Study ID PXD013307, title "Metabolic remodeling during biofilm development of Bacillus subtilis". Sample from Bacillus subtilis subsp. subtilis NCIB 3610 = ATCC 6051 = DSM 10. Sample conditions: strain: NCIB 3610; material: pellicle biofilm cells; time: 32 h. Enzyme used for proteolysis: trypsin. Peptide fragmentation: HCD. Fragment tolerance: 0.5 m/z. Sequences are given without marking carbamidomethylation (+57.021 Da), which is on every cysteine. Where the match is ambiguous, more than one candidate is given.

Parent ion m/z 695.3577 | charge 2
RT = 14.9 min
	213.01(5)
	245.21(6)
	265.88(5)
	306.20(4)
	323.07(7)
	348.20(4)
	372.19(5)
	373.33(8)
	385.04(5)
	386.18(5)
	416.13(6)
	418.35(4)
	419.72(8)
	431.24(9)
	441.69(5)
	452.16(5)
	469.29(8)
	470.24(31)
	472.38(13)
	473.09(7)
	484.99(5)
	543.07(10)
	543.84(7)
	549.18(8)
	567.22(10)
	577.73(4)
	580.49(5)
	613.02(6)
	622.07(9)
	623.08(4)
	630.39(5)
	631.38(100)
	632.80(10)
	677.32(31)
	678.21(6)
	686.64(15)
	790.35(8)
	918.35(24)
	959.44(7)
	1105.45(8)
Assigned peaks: y3 = 431.24, y6 = 790.35, y8 = 918.35, b4 = 472.38, b5 = 543.07, b9 = 959.44, parent-18^2 = 686.64
Match: RSIDAGTEEQRK [high, 99%]
Molecular formula: C55H96N20O22
Error: +0.0 ppm
Bonds covered: 4 of 11
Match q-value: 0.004
From protein: Histidinol dehydrogenase (hisD, O34651)
Protein positions: 16-27
Residues the ladder does not order: R1-D4, T7-E9, Q10-K12